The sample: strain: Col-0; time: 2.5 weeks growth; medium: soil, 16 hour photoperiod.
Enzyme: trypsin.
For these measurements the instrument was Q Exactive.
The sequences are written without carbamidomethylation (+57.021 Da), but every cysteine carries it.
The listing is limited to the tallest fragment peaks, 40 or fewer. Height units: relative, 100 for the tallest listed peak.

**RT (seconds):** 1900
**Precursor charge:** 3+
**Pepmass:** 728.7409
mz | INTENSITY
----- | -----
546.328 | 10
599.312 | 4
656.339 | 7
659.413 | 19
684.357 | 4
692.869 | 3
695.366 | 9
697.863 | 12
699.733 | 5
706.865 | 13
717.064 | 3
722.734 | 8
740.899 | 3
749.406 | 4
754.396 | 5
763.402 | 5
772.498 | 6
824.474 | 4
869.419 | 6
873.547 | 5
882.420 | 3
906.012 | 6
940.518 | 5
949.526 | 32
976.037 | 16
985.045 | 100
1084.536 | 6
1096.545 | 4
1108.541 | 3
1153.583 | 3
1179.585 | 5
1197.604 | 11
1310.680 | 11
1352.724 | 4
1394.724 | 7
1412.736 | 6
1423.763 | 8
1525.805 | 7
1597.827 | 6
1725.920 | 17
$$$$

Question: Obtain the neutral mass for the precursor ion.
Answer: Neutral mass: 2183.201 Da; formula: (m/z − 1.00728) × 3.

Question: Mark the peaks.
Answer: 546.328 is y5 | 659.413 is y6 | 772.498 is y7 | 873.547 is y8 | 824.474 is y14++ | 906.012 is y15++ | 949.526 is y16++ | 985.045 is y17++ | 699.733 is y18+++ | 1084.536 is b9 | 599.312 is b10++ | 656.339 is b11++ | 1412.736 is b12 | 706.865 is b12++ | 1525.805 is b13 | 763.402 is b13++ | 1725.920 is b15 | 940.518 is y16-H2O++ | 976.037 is y17-H2O++ | 1394.724 is b12-H2O | 697.863 is b12-H2O++ | 754.396 is b13-H2O++ | 722.734 is parent-H2O+++

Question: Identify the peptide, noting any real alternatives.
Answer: SKASYLRYDLNTIISSKPK, probability 99%